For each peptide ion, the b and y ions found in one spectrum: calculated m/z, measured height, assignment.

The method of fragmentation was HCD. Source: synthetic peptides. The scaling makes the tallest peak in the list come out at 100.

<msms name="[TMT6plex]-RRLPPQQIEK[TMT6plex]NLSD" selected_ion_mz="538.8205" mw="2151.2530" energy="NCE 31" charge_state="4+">
<mzs>134.045 221.077 369.231 406.926 449.940 489.314 553.343 569.026 607.040 644.735 673.746 674.407 805.462 934.504</mzs>
<intensities>10.0 21.0 15.0 8.0 11.0 4.0 13.0 22.0 100.0 71.0 19.0 18.0 2.0 3.0</intensities>
<annotation>"y1" "y2" "b7+++" "b8+++" "b9+++" "b6++" "b7++" "b10+++" "b11+++" "b12+++" "b13+++" "b9++" "y5" "y6"</annotation>
</msms>

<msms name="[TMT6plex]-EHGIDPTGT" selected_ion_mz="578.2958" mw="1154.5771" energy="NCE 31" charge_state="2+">
<mzs>120.066 177.087 278.135 333.692 359.213 375.187 391.206 439.732 496.272 518.767 553.293 666.377 781.404 979.505</mzs>
<intensities>3.0 2.0 2.0 2.0 4.0 23.0 64.0 9.0 8.0 7.0 15.0 25.0 100.0 2.0</intensities>
<annotation>"y1" "y2" "y3" "b4++" "b1" "y4" "b5++" "b6++" "b2" "b8++" "b3" "b4" "b5" "b7"</annotation>
</msms>

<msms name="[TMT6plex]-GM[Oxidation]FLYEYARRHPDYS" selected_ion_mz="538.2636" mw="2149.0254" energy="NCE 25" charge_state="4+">
<mzs>106.050 269.113 287.192 434.227 486.225 523.920 581.295 582.781 627.980 647.302 682.335 694.380 728.834 785.376</mzs>
<intensities>2.0 1.0 2.0 16.0 6.0 1.0 49.0 6.0 6.0 17.0 5.0 6.0 100.0 7.0</intensities>
<annotation>"y1" "y2" "b1" "b2" "y11+++" "y12+++" "b3" "y9++" "b13+++" "y10++" "b14+++" "b4" "y11++" "y12++"</annotation>
</msms>